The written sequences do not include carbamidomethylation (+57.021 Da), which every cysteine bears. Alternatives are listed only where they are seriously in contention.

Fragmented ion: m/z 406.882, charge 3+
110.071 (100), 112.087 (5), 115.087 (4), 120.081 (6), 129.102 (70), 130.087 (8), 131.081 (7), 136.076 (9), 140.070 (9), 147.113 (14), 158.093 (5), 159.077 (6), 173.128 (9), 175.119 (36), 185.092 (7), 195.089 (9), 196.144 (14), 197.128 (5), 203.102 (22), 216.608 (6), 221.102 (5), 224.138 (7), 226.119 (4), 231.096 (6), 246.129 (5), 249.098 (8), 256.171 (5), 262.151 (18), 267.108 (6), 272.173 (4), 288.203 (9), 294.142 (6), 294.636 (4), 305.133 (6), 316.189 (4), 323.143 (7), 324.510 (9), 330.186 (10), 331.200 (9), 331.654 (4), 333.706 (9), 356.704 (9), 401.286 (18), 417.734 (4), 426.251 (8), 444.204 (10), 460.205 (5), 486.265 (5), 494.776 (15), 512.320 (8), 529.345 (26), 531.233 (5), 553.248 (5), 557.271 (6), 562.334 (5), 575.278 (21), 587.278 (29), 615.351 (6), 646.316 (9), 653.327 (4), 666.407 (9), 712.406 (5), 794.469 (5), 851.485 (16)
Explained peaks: 110.071 -> imm(H); 112.087 -> imm(R-17); 158.093 -> y1-17; 175.119 -> y1; 195.089 -> int(HG); 203.102 -> a2; 231.096 -> b2; 249.098 -> int(EH-18); 267.108 -> int(EH); 288.203 -> y2; 330.186 -> y8^3+; 333.706 -> y5^2+; 401.286 -> y3; 417.734 -> y7-17^2+; 426.251 -> y7^2+; 460.205 -> int(HGQH); 486.265 -> y8-17^2+; 494.776 -> y8^2+; 512.320 -> y4-17; 529.345 -> y4; 666.407 -> y5; 794.469 -> y6; 851.485 -> y7
Suggested sequence: TEHGQHQLLR (firm)
Mods: none | Chemical formula: C51H83N19O16 | Calculated monoisotopic mass: 1217.6265 Da | Explained intensity: 47% | Backbone bonds with an ion: 8 of 9 | Neutral mass: 1217.624 Da | Order not fixed by the main ion series: T1-E2

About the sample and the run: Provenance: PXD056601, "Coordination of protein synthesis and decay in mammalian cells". The sample material stems from Mus musculus. Protease: trypsin. The fragmentation method was HCD, and the measurements were made on Orbitrap Exploris 480.